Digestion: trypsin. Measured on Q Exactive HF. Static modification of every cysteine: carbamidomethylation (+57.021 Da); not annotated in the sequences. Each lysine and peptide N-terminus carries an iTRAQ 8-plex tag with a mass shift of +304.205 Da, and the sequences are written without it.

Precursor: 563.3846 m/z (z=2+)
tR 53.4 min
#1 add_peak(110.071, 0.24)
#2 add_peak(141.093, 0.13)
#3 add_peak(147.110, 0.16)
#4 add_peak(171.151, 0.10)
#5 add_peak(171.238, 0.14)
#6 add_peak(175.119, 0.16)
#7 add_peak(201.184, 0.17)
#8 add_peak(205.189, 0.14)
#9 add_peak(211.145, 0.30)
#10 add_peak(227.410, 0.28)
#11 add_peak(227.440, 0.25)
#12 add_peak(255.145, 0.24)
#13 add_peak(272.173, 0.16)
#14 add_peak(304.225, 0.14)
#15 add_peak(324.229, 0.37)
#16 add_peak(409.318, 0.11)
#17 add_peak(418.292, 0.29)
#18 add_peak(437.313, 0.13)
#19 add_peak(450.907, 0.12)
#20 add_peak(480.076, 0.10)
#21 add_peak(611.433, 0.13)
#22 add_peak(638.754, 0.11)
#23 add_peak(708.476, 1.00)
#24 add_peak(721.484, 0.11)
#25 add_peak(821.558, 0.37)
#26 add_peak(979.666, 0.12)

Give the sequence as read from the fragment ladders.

Charge 2+ and m/z 563.3846 put the neutral mass of the precursor at 1124.755 Da.

In the y series, reading runs from the C-terminus and begins at water plus a proton (19.018):
y1 175.119: +156.101 = R
y2 272.173: +97.054 = P
y ion 611.433: +339.260 = a stretch that the mass alone does not identify
y ion 708.476: +97.043 = P
Taking the last y ion from MH+ leaves 417.29 = L/I with the terminal +304.21

These steps get as far as LP<gap 339.260>PR, leaving the gaps open. Each L may be isoleucine.

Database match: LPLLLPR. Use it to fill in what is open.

- LLL: calculated 339.252, observed 339.260
Its calculated mass is 1124.759 Da, and the precursor gives 1124.755.

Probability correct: 90%
Fragment ions: 708.48 y6 | 324.23 PLL internal | 418.29 b1 | 255.15 y2-NH3 | 175.12 y1 | 272.17 y2 | 437.31 PLLL internal | 611.43 y5